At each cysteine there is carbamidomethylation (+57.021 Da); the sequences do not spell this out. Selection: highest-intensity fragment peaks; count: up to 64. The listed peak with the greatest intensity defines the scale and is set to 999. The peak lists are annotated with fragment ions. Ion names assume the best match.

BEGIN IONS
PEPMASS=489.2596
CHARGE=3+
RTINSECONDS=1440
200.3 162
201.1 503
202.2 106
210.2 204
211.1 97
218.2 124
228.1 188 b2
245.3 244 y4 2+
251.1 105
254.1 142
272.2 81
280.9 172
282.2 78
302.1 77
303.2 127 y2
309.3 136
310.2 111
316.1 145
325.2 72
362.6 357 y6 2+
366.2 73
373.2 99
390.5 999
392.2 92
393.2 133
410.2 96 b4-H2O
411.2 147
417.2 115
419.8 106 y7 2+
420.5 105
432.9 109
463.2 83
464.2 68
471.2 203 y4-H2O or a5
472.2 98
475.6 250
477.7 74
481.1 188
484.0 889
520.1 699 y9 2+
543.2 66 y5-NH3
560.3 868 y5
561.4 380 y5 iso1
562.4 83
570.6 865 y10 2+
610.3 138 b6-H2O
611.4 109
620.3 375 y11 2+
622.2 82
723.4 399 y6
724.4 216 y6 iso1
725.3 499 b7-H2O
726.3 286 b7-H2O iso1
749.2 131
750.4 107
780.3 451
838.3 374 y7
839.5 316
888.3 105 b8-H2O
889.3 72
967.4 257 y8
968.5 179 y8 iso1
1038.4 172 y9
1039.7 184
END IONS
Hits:
1) QVVTAEDYAVSKR | 99%
Bonds covered: 9 of 12
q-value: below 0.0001
Protein: Phosphoglucomutase (pgcA, P18159)
Taxon: Bacillus subtilis
Stretches of unproven order: Q1-V2, V10-S11, K12-R13

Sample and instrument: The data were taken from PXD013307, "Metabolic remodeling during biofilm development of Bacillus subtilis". Origin (species): Bacillus subtilis subsp. subtilis NCIB 3610 = ATCC 6051 = DSM 10. The sample: strain: NCIB 3610; material: pellicle biofilm cells; time: 28 h. Digestion protease: trypsin. Fragmentation | HCD. Fragment m/z values are accurate only to about 0.5.